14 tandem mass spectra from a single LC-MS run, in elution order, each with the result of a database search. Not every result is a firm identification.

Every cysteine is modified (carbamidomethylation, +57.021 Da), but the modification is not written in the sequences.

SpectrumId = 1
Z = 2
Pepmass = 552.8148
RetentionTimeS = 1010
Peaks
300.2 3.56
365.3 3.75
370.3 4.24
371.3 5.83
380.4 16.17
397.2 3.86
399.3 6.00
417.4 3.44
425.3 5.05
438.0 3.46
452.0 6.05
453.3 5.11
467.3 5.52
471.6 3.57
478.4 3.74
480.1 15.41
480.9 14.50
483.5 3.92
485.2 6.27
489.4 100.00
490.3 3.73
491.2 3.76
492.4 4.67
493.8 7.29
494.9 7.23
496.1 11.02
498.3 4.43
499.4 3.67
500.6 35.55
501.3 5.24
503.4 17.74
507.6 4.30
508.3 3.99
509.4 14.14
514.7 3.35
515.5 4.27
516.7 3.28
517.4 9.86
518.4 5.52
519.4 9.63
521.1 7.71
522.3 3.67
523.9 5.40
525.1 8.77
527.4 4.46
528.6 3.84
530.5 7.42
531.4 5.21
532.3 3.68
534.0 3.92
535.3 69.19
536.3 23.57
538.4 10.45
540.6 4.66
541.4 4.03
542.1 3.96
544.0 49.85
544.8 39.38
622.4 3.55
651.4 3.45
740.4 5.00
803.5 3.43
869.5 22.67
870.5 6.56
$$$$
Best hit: VK[+8.0142]EQELSQK[+8.0142] [tentative]
Assignments: 544.0 = parent-H2O(2+), 869.5 = y7, 503.4 = y8(2+), 870.5 = y7 iso1, 740.4 = y6, 370.3 = y3, 483.5 = y4, 365.3 = b3, 622.4 = b5

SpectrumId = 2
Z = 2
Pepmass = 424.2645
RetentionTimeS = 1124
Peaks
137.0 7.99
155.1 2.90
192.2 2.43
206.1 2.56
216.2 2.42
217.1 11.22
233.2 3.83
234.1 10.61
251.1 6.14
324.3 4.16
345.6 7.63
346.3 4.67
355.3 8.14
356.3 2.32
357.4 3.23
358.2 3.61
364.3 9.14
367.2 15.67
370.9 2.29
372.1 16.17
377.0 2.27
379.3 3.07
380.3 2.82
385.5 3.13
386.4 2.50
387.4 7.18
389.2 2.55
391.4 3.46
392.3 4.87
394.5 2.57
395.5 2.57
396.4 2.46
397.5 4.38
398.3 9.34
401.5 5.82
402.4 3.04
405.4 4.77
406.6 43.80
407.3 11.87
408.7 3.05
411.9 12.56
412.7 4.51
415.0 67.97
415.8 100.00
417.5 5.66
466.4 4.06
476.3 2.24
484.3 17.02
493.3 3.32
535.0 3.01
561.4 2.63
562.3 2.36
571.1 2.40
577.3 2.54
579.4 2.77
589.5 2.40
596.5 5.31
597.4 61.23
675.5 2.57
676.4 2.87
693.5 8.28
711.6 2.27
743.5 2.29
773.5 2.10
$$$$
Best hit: NK[+8.0142]IESLK[+8.0142] [confident]
Assignments: 415.0 = parent-H2O(2+), 597.4 = y5, 484.3 = y4, 367.2 = y6(2+), 234.1 = b2-NH3, 364.3 = b3, 693.5 = b6, 355.3 = y3, 346.3 = b3-H2O, 233.2 = b2-H2O, 493.3 = b4, 155.1 = y1, 676.4 = b6-NH3, 579.4 = y5-H2O, 675.5 = b6-H2O, 356.3 = y3 iso1, 476.3 = b4-NH3

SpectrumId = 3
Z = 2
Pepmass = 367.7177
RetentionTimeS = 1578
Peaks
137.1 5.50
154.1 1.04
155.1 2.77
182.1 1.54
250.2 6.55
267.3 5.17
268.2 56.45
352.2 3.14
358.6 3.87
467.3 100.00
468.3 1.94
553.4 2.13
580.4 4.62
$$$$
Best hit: AGR[+10.0083]DGLK[+8.0142] [doubtful] or AGR[+10.0083]GDLK[+8.0142] [doubtful]
The peaks leave doubt about the order of one residue pair.
Assignments (first sequence): 467.3 = b5, 268.2 = y2, 250.2 = y2-H2O, 137.1 = y1-H2O, 267.3 = a3, 580.4 = b6, 358.6 = parent-H2O(2+), 155.1 = y1, 468.3 = b5 iso1

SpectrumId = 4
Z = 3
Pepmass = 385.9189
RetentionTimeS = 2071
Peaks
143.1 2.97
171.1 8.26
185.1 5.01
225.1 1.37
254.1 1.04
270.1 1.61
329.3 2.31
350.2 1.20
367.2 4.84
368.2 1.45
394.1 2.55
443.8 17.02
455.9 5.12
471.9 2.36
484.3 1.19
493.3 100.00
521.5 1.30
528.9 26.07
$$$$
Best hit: VAVVTNLK[+8.0142]PAK[+8.0142] [fairly confident]
Assignments: 493.3 = y9(2+), 528.9 = y10(2+), 443.8 = y8(2+), 171.1 = b2, 143.1 = a2, 394.1 = y7(2+), 329.3 = y9(3+)

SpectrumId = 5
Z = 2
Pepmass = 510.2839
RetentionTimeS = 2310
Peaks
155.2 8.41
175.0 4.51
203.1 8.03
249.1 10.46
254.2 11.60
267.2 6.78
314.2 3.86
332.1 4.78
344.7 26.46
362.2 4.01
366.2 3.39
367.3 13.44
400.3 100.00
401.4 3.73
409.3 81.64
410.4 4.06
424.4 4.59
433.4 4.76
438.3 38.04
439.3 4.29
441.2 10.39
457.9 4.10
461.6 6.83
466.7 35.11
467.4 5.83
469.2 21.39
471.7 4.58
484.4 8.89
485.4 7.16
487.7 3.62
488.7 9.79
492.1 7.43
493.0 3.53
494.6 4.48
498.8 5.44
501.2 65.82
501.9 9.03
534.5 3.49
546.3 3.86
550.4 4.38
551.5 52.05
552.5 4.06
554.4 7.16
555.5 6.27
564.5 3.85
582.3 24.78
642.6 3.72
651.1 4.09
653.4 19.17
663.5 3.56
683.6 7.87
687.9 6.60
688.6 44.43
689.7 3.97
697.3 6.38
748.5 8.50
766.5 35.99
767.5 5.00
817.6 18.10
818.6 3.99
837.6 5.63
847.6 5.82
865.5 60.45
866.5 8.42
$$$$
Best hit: SDEHIALVK[+8.0142] [confident]
Assignments: 409.3 = y7(2+), 501.2 = parent-H2O(2+), 865.5 = b8, 551.5 = y5, 688.6 = y6, 438.3 = y4, 766.5 = b7, 466.7 = y8(2+), 344.7 = y6(2+), 582.3 = b5, 469.2 = b4, 653.4 = b6, 817.6 = y7, 367.3 = y3, 254.2 = y2, 748.5 = b7-H2O, 866.5 = b8 iso1, 155.2 = y1, 203.1 = b2, 554.4 = a5, 847.6 = b8-H2O, 767.5 = b7 iso1, 332.1 = b3, 439.3 = y4 iso1, 552.5 = y5 iso1, 818.6 = y7 iso1, 689.7 = y6 iso1, 314.2 = b3-H2O, 534.5 = y5-NH3

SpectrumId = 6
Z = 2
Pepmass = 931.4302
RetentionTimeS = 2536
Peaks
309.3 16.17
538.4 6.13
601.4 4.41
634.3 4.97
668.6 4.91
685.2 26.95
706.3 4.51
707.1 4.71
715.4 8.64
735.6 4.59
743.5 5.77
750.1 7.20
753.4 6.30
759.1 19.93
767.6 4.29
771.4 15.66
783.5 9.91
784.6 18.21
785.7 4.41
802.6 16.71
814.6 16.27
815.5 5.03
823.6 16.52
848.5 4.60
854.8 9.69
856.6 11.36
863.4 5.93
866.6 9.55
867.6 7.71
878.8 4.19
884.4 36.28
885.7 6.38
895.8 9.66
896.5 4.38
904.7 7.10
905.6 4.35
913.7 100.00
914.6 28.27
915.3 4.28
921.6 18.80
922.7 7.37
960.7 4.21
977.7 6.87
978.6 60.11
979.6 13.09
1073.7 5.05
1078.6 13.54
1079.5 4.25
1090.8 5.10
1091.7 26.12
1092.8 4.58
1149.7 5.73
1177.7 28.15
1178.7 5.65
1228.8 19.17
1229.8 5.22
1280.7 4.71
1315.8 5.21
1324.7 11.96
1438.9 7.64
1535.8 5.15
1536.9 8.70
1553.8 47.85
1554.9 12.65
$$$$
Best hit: SEESNSHLGHVFNDGPK[+8.0142] [confident]
Assignments: 978.6 = y9, 1553.8 = b14, 884.4 = b8, 1177.7 = b11, 1091.7 = y10, 759.1 = y14(2+), 1228.8 = y11, 921.6 = y8, 784.6 = y7, 823.6 = y15(2+), 814.6 = y15-H2O(2+), 309.3 = y3, 771.4 = b7, 1078.6 = b10, 979.6 = y9 iso1, 1554.9 = b14 iso1, 1324.7 = b12, 866.6 = b8-H2O, 715.4 = y13(2+), 1438.9 = b13, 753.4 = b7-H2O, 538.4 = y5, 743.5 = a7, 1149.7 = a11, 1178.7 = b11 iso1, 1229.8 = y11 iso1, 1315.8 = y12, 1535.8 = b14-H2O, 1073.7 = y10-H2O, 634.3 = b6, 1092.8 = y10 iso1, 785.7 = y7 iso1, 1079.5 = b10 iso1, 960.7 = y9-H2O

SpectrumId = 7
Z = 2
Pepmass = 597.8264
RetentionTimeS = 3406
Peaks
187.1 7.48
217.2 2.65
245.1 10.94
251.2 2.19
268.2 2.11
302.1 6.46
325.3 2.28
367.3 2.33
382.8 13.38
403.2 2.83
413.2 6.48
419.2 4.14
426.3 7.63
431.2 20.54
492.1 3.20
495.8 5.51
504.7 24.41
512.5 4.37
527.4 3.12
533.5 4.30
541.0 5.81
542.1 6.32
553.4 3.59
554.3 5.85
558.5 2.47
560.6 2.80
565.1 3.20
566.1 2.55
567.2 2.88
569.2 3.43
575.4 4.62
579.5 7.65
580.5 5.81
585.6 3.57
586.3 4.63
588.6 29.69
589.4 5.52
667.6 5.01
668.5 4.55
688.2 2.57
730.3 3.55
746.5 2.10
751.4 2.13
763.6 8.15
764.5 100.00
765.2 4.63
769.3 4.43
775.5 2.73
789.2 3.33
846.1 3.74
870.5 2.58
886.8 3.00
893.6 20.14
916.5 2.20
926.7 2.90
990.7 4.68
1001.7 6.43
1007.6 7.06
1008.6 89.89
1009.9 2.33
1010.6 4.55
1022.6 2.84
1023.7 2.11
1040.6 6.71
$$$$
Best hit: SVDEPLQTGIK[+8.0142] [confident]
Assignments: 764.5 = y7, 1008.6 = y9, 588.6 = parent-H2O(2+), 504.7 = y9(2+), 431.2 = b4, 893.6 = y8, 382.8 = y7(2+), 426.3 = y4, 187.1 = b2, 1040.6 = b10, 413.2 = b4-H2O, 302.1 = b3, 1022.6 = b10-H2O, 403.2 = a4, 870.5 = b8, 325.3 = y3, 251.2 = y2-NH3, 751.4 = b7-H2O, 268.2 = y2, 1023.7 = b10-H2O iso1, 746.5 = y7-H2O

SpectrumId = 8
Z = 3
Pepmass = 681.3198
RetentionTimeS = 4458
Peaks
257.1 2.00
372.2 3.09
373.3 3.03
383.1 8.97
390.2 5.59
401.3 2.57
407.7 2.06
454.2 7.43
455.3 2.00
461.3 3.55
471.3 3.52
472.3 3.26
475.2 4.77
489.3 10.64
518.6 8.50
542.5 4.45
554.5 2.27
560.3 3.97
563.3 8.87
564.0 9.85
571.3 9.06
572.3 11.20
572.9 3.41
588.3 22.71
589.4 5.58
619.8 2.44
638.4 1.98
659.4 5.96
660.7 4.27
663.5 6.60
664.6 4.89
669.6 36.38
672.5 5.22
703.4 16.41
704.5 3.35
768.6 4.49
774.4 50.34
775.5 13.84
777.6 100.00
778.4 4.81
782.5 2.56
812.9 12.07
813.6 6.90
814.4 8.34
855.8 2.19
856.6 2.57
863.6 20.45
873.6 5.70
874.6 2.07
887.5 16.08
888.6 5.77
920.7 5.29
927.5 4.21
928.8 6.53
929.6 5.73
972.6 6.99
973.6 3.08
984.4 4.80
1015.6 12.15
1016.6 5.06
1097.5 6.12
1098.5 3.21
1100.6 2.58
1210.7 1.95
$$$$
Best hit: QGMTAPQCAGIIHTDFER[+10.0083] [confident]
Assignments: 777.6 = y13(2+), 863.6 = y15(2+), 812.9 = y14(2+), 489.3 = b5, 518.6 = y13(3+), 814.4 = y6, 659.4 = y5-H2O, 984.4 = b10-H2O, 927.5 = y7, 461.3 = y3, 471.3 = b5-H2O, 401.3 = b4-NH3, 1210.7 = b12-H2O

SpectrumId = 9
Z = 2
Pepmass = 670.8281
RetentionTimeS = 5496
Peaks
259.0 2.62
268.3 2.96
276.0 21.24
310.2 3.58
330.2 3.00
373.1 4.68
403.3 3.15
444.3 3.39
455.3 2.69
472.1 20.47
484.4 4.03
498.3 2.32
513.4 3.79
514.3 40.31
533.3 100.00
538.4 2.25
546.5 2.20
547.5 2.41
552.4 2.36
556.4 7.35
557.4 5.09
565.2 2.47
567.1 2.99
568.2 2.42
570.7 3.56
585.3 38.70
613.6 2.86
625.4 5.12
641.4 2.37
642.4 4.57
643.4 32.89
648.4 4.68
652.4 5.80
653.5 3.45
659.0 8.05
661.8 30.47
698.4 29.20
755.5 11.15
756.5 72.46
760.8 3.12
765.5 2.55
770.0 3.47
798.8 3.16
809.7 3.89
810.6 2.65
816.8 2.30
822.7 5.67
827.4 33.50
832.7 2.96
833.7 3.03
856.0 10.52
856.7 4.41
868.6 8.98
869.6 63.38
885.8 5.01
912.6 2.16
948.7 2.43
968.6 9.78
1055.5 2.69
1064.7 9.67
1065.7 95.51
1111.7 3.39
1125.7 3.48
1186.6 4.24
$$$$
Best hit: CDPVILEPMMK[+8.0142] [confident]
Assignments: 533.3 = y9(2+), 1065.7 = y9, 756.5 = y6, 869.6 = y7, 514.3 = y4, 585.3 = b5, 827.4 = b7, 643.4 = y5, 661.8 = parent-H2O(2+), 698.4 = b6, 276.0 = b2, 472.1 = b4, 968.6 = y8, 625.4 = y5-H2O, 373.1 = b3, 1186.6 = b10, 444.3 = a4, 268.3 = y2-H2O, 1055.5 = b9

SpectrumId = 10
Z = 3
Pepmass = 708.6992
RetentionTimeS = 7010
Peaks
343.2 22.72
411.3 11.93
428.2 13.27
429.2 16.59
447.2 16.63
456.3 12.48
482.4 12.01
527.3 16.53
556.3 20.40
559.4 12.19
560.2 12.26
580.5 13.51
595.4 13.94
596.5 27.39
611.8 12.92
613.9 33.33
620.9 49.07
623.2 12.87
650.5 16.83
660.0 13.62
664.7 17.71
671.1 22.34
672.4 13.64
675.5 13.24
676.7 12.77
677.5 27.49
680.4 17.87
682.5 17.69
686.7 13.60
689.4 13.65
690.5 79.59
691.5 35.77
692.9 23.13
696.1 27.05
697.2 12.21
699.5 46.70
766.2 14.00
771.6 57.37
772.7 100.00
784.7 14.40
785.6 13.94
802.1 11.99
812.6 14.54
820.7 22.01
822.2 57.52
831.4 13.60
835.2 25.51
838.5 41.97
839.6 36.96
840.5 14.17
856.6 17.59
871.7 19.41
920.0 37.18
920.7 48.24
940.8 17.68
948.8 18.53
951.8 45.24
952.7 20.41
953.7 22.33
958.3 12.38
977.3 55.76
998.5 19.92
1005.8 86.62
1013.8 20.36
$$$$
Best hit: no confident match

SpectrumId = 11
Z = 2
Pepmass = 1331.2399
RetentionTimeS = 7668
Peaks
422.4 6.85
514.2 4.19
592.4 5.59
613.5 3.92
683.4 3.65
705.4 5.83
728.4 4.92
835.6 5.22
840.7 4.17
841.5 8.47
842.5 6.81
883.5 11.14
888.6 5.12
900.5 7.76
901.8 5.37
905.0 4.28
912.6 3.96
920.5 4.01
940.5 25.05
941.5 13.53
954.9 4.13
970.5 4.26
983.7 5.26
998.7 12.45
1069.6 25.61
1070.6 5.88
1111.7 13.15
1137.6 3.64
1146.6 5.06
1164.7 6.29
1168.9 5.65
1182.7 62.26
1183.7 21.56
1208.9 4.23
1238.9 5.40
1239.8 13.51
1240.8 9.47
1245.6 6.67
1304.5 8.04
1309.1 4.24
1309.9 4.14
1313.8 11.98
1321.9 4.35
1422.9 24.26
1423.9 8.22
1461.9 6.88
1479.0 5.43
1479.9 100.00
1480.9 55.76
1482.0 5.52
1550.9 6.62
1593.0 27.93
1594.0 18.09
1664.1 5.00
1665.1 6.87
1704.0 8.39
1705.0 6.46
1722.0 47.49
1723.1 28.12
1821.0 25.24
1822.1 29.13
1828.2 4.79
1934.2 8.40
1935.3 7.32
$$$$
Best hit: VK[+8.0142]DYVDIVEIGTPIIYNEGLPAVK[+8.0142] [confident]
Assignments: 1479.9 = y14, 1182.7 = b10, 1480.9 = y14 iso1, 1722.0 = y16, 1822.1 = y17 iso1, 1723.1 = y16 iso1, 1593.0 = y15, 1069.6 = b9, 1821.0 = y17, 940.5 = b8, 1422.9 = y13, 1183.7 = b10 iso1, 1594.0 = y15 iso1, 941.5 = b8 iso1, 1239.8 = b11, 1111.7 = y10, 998.7 = y9, 1240.8 = b11 iso1, 841.5 = b7, 1934.2 = y18, 1704.0 = y16-H2O, 1423.9 = y13 iso1, 1935.3 = y18 iso1, 1461.9 = y14-H2O, 422.4 = y4, 1550.9 = b14, 1164.7 = b10-H2O, 1070.6 = b9 iso1, 592.4 = y6, 835.6 = y8, 1664.1 = b15, 728.4 = b6, 1321.9 = y12, 514.2 = b4, 912.6 = a8, 613.5 = b5

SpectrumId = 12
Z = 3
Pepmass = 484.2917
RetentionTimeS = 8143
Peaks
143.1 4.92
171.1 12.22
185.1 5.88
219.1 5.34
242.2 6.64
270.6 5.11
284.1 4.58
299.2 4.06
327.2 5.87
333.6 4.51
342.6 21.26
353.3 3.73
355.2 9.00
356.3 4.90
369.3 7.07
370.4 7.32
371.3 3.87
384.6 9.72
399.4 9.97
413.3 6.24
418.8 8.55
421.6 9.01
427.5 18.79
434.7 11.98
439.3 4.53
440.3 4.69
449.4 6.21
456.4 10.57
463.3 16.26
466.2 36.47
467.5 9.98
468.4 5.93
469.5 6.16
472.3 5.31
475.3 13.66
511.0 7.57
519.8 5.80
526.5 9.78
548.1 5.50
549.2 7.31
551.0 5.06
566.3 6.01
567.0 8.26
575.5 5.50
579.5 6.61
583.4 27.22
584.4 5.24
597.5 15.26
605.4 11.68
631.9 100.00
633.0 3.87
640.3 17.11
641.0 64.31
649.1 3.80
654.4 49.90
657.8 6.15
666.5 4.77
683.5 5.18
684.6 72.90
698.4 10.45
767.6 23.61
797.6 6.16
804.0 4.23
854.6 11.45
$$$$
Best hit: AVLELAGITDILSK[+8.0142] [confident]
Assignments: 684.6 = y6, 641.0 = y12(2+), 654.4 = b7, 583.4 = y5, 767.6 = b8, 463.3 = y9(2+), 597.5 = b6, 171.1 = b2, 434.7 = b9(2+), 605.4 = b12(2+), 854.6 = y8, 399.4 = y7(2+), 526.5 = b5, 384.6 = b8(2+), 355.2 = y3, 418.8 = y8-H2O(2+), 242.2 = y2, 579.5 = b6-H2O, 413.3 = b4, 797.6 = y7, 519.8 = y10(2+), 666.5 = y6-H2O

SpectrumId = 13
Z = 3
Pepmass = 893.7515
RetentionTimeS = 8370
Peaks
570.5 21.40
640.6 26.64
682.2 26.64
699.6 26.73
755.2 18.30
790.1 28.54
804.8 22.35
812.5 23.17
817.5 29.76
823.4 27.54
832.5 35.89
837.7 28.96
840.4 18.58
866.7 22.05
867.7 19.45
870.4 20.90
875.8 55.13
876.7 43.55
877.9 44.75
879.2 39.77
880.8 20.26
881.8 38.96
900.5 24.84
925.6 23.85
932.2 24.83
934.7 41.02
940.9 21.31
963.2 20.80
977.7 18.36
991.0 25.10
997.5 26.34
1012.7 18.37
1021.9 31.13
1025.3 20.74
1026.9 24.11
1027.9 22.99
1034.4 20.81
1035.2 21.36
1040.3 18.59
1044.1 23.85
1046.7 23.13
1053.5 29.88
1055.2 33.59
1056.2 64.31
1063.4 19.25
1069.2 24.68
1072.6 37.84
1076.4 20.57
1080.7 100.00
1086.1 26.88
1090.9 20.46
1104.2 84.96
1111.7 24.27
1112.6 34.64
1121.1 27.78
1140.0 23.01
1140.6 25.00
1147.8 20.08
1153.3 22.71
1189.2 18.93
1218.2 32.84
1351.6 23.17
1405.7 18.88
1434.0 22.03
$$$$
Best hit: MLNSFDAAYHSLCEEVLEIGNTR[+10.0083] [tentative]
Assignments: 875.8 = b15-H2O(2+), 934.7 = b16(2+), 1055.2 = b18(2+), 1218.2 = y21(2+), 699.6 = y6, 991.0 = b17(2+), 1140.6 = b20(2+), 925.6 = b16-H2O(2+), 1044.1 = y18(2+), 812.5 = y7, 570.5 = y5

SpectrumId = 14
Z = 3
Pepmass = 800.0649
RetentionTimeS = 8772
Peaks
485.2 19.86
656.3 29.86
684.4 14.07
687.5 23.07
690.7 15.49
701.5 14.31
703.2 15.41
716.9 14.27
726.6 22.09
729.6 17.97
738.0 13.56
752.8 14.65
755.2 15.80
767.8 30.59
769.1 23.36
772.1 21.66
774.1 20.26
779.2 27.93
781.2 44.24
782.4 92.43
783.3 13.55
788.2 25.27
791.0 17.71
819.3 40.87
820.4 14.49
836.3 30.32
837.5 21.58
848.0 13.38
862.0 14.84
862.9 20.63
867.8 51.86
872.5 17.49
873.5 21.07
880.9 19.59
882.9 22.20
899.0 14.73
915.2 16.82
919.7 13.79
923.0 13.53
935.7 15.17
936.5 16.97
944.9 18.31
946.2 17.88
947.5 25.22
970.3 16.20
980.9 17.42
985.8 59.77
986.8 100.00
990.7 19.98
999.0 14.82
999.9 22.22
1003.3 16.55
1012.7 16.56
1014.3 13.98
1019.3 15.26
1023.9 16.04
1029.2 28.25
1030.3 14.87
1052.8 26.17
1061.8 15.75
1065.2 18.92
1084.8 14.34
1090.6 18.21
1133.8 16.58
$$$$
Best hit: EVDFFSIGTNDLIQYTLAADR[+10.0083] [leaning]
Assignments: 781.2 = y14(2+), 819.3 = y7, 656.3 = y6, 947.5 = y8, 726.6 = b13(2+), 880.9 = y16(2+), 820.4 = y7 iso1

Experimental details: organism=Staphylococcus aureus subsp. aureus str. Newman. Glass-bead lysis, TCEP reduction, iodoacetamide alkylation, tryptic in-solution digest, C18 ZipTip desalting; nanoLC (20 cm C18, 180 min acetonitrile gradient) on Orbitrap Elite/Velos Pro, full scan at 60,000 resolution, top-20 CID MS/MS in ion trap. The digesting enzyme was trypsin. Frag. method: CID. Expect fragment mass errors of up to 0.5 m/z.